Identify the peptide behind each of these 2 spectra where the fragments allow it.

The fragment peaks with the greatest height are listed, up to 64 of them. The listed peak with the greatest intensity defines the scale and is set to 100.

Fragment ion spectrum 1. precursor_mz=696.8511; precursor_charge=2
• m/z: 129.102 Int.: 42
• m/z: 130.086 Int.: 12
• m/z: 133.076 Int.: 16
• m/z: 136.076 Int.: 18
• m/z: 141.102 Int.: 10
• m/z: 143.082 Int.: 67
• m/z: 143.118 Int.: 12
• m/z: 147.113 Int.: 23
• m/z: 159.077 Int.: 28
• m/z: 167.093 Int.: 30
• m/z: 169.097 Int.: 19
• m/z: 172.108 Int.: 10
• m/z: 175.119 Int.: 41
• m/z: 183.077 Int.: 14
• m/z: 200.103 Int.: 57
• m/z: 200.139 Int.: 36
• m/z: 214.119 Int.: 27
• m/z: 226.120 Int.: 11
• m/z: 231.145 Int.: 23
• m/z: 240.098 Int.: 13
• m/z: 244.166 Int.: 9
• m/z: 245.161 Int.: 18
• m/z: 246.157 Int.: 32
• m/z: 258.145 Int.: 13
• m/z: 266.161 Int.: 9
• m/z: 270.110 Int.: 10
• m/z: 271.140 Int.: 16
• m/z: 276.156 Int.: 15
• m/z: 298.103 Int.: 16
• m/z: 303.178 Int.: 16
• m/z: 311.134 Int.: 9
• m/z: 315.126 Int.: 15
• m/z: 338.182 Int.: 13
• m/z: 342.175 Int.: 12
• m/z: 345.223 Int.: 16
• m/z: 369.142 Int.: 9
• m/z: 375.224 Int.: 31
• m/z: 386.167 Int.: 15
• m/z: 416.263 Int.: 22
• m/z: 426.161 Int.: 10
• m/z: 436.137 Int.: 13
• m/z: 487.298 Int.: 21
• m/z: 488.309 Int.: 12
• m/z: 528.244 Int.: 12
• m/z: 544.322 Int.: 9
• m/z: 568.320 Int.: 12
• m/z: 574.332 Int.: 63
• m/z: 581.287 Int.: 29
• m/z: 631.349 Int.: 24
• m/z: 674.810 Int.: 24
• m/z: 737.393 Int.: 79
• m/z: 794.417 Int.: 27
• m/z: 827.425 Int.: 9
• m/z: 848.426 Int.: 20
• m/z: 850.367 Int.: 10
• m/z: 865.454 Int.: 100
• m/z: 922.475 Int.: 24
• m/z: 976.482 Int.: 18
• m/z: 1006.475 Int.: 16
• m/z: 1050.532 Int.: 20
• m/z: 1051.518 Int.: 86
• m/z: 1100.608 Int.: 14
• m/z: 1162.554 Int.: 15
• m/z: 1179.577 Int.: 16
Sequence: AAAQE[Carbamidomethyl]QYSAAVAR (prob. 90%)
Mods: carbamidomethylation on E5
Bonds covered: 11 of 12
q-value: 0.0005
Precursor neutral mass: 1391.688 Da
Assignments:
immonium Y	136.076
b2	143.082
int. SA	159.077
int. AQ-CO	172.108
y1	175.119
int. AQ	200.103
b3	214.119
y2	246.157
int. AAQ	271.140
b4	342.175
y3	345.223
int. AQE[Carbamidomethyl]	386.167
y4	416.263
y5	487.298
b5	528.244
y6	574.332
y10-H2O++	581.287
y7	737.393
y8-NH3	848.426
y8	865.454
y9	1051.518
y10-NH3	1162.554
y10	1179.577

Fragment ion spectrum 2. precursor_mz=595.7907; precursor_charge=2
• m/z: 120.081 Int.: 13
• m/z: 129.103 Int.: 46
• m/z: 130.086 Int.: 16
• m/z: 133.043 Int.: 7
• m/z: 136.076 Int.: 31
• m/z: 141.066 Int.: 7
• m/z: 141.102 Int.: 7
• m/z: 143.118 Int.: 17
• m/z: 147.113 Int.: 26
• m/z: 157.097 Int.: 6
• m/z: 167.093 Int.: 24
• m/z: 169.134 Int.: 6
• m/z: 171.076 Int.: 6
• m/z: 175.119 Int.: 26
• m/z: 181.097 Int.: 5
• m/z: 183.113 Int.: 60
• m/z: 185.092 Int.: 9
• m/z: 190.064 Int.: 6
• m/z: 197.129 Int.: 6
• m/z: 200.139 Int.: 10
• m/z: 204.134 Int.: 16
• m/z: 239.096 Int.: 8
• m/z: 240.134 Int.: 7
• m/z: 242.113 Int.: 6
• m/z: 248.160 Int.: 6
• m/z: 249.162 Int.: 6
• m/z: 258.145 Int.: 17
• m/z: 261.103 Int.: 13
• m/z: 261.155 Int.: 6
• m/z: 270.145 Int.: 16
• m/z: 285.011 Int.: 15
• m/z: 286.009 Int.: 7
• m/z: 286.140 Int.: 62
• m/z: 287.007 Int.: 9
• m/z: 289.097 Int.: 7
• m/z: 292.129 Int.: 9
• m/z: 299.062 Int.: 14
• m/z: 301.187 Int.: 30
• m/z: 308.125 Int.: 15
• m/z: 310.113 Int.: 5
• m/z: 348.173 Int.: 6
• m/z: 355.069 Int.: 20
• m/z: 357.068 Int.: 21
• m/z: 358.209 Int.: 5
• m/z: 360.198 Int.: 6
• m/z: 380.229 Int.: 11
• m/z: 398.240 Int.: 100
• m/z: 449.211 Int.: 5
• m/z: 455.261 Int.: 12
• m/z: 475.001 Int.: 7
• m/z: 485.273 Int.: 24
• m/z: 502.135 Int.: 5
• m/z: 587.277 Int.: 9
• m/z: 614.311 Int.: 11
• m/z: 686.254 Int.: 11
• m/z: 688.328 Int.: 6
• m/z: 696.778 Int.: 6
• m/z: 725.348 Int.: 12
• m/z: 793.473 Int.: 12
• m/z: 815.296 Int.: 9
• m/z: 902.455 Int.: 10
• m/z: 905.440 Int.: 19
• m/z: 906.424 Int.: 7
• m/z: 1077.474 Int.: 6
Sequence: LD[Carbamidomethyl]YQESPPGK (prob. 60%); or [Carbamidomethyl]-LDYQESPPGK (prob. 30%)
Precursor neutral mass: 1189.567 Da
Assignments (first sequence):
y1-H2O	129.103
y1-NH3	130.086
immonium Y	136.076
y1	147.113
int. SP-CO	157.097
int. SP	185.092
y2	204.134
a2	258.145
b2	286.140
int. YQ	292.129
y3	301.187
y4-H2O	380.229
y4	398.240
y5	485.273
precursor-NH3++	587.277
y6	614.311
y7-NH3	725.348
y8	905.440
y9	1077.474

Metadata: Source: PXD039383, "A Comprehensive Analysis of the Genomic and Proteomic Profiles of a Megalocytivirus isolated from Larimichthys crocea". The biological material was derived from Megalocytivirus sp. Genome sequencing and label-free proteomics of a megalocytivirus strain isolated from large yellow croaker, aimed at cataloguing the viral proteins. One run analyses the supernatant of virus-infected MFF-1 cells and one analyses sucrose-gradient purified virions. Sample conditions: strain: FD201807; material: supernatant of virus-infected cells; genome: OQ475017. The digesting enzyme was trypsin. Note that the data were acquired on Q Exactive HF with HCD fragmentation.